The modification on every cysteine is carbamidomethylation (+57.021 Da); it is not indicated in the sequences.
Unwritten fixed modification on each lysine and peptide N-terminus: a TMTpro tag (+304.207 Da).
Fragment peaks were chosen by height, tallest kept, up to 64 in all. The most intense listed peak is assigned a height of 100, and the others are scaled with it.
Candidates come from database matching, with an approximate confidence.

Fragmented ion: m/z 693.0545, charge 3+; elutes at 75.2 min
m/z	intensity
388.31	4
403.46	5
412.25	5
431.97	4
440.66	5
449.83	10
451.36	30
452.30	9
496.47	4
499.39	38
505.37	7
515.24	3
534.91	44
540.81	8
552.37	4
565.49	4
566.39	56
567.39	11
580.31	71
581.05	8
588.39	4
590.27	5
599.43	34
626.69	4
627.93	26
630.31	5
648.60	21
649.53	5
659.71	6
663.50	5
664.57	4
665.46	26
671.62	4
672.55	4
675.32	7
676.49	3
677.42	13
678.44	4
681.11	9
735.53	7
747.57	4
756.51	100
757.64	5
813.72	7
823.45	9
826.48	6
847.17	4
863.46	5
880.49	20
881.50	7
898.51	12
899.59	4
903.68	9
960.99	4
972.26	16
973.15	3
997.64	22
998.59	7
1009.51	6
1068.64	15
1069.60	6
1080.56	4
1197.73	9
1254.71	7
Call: IAVFYVAEGQEDK (99%)
Theoretical neutral mass: 2076.1389 Da; Matched intensity: 66%; Backbone bonds with an ion: 9 of 12; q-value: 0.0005; Protein match: Ral GTPase-activating protein subunit alpha-1 (RALGAPA1, Q6GYQ0); Location: 1810-1822; Precursor neutral mass: 2076.142 Da; Order taken from the database: I1-V3, Q10-E11
Explained peaks:
412.25: y(4)²⁺
449.83: b(5)²⁺
451.36: y(1)
452.30: y(1) iso1
499.39: b(6)²⁺
505.37: y(6)²⁺
534.91: b(7)²⁺
540.81: y(7)²⁺
566.39: y(2)
567.39: y(2) iso1
588.39: b(3)
599.43: b(8)²⁺
627.93: b(9)²⁺
677.42: y(3)-H2O
735.53: b(4)
756.51: b(11)²⁺
823.45: y(4)
863.46: y(5)-NH3
880.49: y(5)
881.50: y(5) iso1
898.51: b(5)
899.59: b(5) iso1
997.64: b(6)
998.59: b(6) iso1
1009.51: y(6)
1068.64: b(7)
1069.60: b(7) iso1
1080.56: y(7)
1197.73: b(8)
1254.71: b(9)

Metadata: Taxonomy: Homo sapiens. Conditions of this sample: material: retina (macular punch inferior to fovea); mixed in multiplex: post-mortem interval 12 h and 18 h, 7 donors; fraction: high pH fraction 30% acetonitrile. Digestion of the proteins employed trypsin. MS2 spectra: CID, acquired on Orbitrap Eclipse. Fragment m/z values are accurate only to about 0.5.